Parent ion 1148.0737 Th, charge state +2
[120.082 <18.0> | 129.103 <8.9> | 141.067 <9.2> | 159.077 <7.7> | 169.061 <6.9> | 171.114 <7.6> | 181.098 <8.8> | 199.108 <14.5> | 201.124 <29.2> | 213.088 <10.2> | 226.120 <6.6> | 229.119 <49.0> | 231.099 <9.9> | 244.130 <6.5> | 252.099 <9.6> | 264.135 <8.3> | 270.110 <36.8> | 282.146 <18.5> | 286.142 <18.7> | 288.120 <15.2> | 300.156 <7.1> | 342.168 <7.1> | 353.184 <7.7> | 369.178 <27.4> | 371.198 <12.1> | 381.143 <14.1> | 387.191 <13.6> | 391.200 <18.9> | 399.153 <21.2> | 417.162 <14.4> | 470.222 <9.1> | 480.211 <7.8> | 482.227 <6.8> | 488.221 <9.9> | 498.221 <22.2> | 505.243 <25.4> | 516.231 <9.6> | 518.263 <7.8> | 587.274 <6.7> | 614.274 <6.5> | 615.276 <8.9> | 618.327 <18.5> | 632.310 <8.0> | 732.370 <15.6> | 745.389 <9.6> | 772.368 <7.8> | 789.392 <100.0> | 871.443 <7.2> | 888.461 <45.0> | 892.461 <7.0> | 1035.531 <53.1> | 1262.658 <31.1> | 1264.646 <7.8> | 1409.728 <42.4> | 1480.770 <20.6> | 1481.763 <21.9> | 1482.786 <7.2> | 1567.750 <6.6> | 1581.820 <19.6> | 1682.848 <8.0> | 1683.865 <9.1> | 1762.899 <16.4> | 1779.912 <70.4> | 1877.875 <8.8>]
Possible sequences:
1) VEGTEPTTAFNLFVGNLNFN[-17.0265]K 75%
2) other 25%
Neutral mass: 2294.133 Da
Ions assigned:
y7	789.392
y16	1779.912
y9	1035.531
b2	229.119
y8	888.461
y12	1409.728
int(EGT-H2O)	270.110
y11	1262.658
a2	201.124
b4-H2O	369.178
y4	505.243
b5-H2O	498.221
y13 M+1	1481.763
y13	1480.770
y14	1581.820
y3	391.200
b3	286.142
y5	618.327
int(PTT-H2O)	282.146
immonium F	120.082
y16-NH3	1762.899
y6	732.370
int(EGT)	288.120
int(PT)	199.108
int(EGTE)	417.162
b4	387.191
int(TE-H2O)	213.088
int(TE)	231.099
y4-NH3	488.221
b5	516.231
int(GT-H2O)	141.067
y15 M+1	1683.865
y1-H2O	129.103
int(PT-H2O)	181.098
y15	1682.848
int(PTTAFN)	632.310
int(PTTAF)	518.263
y7-NH3	772.368
int(GT)	159.077
int(PT-CO)	171.114
y8-NH3	871.443
int(PTT)	300.156
y2-H2O	226.120
y2	244.130

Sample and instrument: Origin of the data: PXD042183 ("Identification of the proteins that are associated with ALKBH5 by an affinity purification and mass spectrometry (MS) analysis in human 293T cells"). The biological material was derived from Homo sapiens. Experimental condition: strain: HEK293T; material: nuclear extract; genotype: overexpression of HA-tagged ALKBH5; treatment: anti-HA affinity purification (bait HA-ALKBH5); medium: DMEM with 10% fetal bovine serum; extract: anti-HA immunoprecipitate, in-gel. The digest was prepared with trypsin. Mass spectrometer: Q Exactive. Fragmentation method: HCD.